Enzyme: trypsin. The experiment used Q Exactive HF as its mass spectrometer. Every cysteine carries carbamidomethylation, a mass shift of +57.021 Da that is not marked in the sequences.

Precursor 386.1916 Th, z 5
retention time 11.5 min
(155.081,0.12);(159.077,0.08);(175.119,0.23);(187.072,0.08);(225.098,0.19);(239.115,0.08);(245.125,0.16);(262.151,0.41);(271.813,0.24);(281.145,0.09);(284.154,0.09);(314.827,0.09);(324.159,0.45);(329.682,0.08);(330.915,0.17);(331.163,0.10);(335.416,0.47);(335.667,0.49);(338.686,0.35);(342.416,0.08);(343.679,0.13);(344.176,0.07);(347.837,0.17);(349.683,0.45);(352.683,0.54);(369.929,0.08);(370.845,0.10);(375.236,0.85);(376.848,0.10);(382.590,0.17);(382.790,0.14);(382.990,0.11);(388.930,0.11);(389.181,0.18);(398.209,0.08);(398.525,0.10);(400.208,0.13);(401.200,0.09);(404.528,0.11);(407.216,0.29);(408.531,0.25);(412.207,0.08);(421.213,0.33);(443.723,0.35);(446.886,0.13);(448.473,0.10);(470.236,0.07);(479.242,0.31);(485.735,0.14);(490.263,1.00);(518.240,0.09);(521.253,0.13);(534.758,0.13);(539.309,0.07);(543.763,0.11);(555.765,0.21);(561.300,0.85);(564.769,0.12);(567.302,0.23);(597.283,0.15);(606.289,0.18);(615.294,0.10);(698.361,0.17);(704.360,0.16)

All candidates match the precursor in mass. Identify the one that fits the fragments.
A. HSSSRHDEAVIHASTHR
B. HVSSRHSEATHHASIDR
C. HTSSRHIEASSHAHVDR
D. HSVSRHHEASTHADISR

Answer: D

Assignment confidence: very strong
Peak identities:
int. AS 159.077
y1 175.119
int. AD 187.072
b2 225.098
int. TH 239.115
y2-NH3 245.125
y2 262.151
b7 3+ 281.145
b5 2+ 284.154
b8 3+ 324.159
b6-H2O 2+ 343.679
b9 3+ 347.837
y6 2+ 349.683
b6 2+ 352.683
y3 375.236
b10 3+ 376.848
precursor-H2O 5+ 382.590
precursor-NH3 5+ 382.790
precursor-NH3 5+ 13C 382.990
y7 2+ 400.208
y11 3+ 408.531
b7-H2O 2+ 412.207
b7 2+ 421.213
y8 2+ 443.723
y9-H2O 2+ 470.236
y9 2+ 479.242
b8 2+ 485.735
y4 490.263
b14 3+ 518.240
b9 2+ 521.253
y10-H2O 2+ 534.758
a5 539.309
y10 2+ 543.763
b10-H2O 2+ 555.765
y5 561.300
b10 2+ 564.769
b5 567.302
b11-H2O 2+ 606.289
b11 2+ 615.294
y6 698.361
b6 704.360